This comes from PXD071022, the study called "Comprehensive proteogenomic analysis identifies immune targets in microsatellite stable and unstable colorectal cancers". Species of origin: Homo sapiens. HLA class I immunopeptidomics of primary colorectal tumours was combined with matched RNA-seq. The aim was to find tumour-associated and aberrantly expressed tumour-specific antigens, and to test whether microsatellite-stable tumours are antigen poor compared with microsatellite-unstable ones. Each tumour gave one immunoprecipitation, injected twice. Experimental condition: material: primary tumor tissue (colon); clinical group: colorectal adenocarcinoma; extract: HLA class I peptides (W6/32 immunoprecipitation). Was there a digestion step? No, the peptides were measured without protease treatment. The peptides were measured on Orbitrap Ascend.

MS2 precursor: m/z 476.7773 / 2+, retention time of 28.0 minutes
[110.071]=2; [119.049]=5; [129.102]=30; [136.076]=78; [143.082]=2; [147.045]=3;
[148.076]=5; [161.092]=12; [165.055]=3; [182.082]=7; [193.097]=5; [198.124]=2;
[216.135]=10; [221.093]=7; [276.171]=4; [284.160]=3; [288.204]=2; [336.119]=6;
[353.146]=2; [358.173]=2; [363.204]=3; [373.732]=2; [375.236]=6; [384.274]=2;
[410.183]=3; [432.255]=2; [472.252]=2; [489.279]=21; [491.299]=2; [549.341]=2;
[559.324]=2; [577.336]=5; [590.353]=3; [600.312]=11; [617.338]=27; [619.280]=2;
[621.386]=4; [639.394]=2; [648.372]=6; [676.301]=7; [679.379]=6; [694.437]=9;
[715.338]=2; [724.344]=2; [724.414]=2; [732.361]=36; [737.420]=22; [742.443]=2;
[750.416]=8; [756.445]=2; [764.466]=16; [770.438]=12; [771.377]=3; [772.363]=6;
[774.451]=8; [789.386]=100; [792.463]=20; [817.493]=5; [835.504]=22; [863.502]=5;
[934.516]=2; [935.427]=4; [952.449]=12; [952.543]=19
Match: SKFKSTIAA
Confidence: 0.90
Theoretical neutral mass: 951.5389 Da; Intensity explained: 24%; Bonds covered: 6 of 8; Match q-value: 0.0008; Protein match: Myosin-11 (MYH11, P35749); Residues: 1810-1818; Observed mass: 951.540 Da; Residues whose order the peaks leave open: S1-K2, S5-T6
Identified fragments: 737.420 y(7) | 835.504 a(8) | 792.463 b(7) | 952.543 precursor | 764.466 a(7) | 161.092 y(2) | 216.135 b(2) | 774.451 b(7)-H2O | 679.379 b(6) | 863.502 b(8) | 590.353 y(6) | 363.204 b(3) | 491.299 b(4) | 432.255 b(8) 2+ | 198.124 b(2)-H2O | 143.082 y(2)-H2O
Probably mixed in: YGDQNSRL, charge 2, m/z 476.73; its peaks: 221.093 b(2) | 288.204 y(2) | 336.119 b(3) | 375.236 y(3) | 489.279 y(4) | 617.338 y(5) | 732.361 y(6) | 789.386 y(7)